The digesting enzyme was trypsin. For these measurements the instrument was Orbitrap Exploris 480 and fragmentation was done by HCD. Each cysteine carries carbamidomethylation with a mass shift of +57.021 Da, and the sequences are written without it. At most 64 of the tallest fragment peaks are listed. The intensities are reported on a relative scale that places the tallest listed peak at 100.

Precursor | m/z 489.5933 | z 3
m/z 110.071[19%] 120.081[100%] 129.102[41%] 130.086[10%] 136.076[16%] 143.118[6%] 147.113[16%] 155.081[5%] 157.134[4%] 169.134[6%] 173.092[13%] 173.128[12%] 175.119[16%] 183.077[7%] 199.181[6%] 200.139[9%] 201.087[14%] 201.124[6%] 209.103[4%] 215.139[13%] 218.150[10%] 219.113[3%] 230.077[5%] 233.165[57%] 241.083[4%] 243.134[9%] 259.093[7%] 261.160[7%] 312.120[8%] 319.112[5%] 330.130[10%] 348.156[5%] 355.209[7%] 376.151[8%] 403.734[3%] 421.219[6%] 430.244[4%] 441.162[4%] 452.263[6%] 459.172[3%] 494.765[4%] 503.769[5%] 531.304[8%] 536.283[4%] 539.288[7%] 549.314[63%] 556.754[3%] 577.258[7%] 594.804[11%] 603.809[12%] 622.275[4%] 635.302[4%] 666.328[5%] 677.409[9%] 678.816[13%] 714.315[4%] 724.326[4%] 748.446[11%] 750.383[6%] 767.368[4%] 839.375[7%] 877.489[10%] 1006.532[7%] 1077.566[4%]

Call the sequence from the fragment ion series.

The precursor at m/z 489.5933, charge 3+, has a neutral mass of 1465.758 Da.

With water plus a proton (19.018) as the starting point, the y ladder from the C-terminus reads:
y1 147.113: +128.095 = K
y2 218.150: +71.037 = A
y3 355.209: +137.059 = H
y4 452.263: +97.054 = P
y5 549.314: +97.051 = P
y6 677.409: +128.095 = K
y7 748.446: +71.037 = A
y8 877.489: +129.043 = E
y9 1006.532: +129.043 = E
y10 1077.566: +71.034 = A
Last y -> MH+ (whole peptide): 389.20 = an open gap

Putting the steps together: <gap 389.20>AEEAKPPHAK. This is not a full sequence.

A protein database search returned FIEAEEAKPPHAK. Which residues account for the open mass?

FIE weighs 389.195, for the gap of 389.20.
Calculated mass 1465.757 Da; observed 1465.758 Da.

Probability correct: 99%
Assignments: immonium F = 120.081 | y5 = 549.314 | a2 = 233.165 | y1-H2O = 129.102 | immonium H = 110.071 | y1 = 147.113 | internal-EA = 201.087 | internal-EA-CO = 173.092 | internal-IE-CO = 215.139 | y11 2+ = 603.809 | y7 = 748.446 | y11-H2O 2+ = 594.804 | internal-EAE = 330.130 | y8 = 877.489 | y1-NH3 = 130.086 | y2 = 218.150 | internal-IE = 243.134 | y6 = 677.409 | y2-H2O = 200.139 | internal-EAE-H2O = 312.120 | y3 = 355.209 | y10 2+ = 539.288 | internal-EA-H2O = 183.077 | b2 = 261.160 | internal-EE = 259.093 | y9 = 1006.532 | y4 = 452.263 | y2-NH3 = 201.124 | y9 2+ = 503.769 | y9-H2O 2+ = 494.765 | internal-EE-H2O = 241.083 | y10 = 1077.566 | internal-HA = 209.103 | y8-H2O 2+ = 430.244 | internal-EAEE = 459.172